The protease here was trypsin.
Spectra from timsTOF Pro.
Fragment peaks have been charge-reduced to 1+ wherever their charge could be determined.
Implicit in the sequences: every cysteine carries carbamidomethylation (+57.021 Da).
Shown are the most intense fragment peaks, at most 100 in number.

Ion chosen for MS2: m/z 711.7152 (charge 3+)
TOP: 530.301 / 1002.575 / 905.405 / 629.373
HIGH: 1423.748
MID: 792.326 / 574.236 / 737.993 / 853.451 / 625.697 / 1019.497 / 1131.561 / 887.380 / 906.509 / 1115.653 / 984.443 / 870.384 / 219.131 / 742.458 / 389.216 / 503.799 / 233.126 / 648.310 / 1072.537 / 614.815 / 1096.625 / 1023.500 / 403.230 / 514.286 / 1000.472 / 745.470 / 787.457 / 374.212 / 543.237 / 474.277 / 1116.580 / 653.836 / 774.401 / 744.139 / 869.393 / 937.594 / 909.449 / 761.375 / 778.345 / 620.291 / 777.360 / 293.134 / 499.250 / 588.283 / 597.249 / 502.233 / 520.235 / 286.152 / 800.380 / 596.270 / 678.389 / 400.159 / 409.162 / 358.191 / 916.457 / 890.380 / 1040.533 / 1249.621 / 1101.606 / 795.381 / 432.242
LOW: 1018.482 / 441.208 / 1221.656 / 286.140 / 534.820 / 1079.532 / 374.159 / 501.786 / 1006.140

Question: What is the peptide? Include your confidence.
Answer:
  SFGDLQEQILPYLVGVAQR [near certain]

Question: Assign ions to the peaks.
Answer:
286.140,internal-GDL
286.152,y2-NH3
374.212,y3
499.250,internal-LQEQ
501.786,y9^2
502.233,b5-H2O
520.235,b5
530.301,y5
629.373,y6
648.310,b6
742.458,y7
887.380,b8-H2O
905.405,b8
1000.472,b9-H2O
1002.575,y9
1018.482,b9
1115.653,y10
1131.561,b10

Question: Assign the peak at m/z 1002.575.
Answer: The identity of the m/z 1002.575 peak is y9: the last 9 residues (PYLVGVAQR), charge 1+.

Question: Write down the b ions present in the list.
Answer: b5, b6, b8, b9 and b10.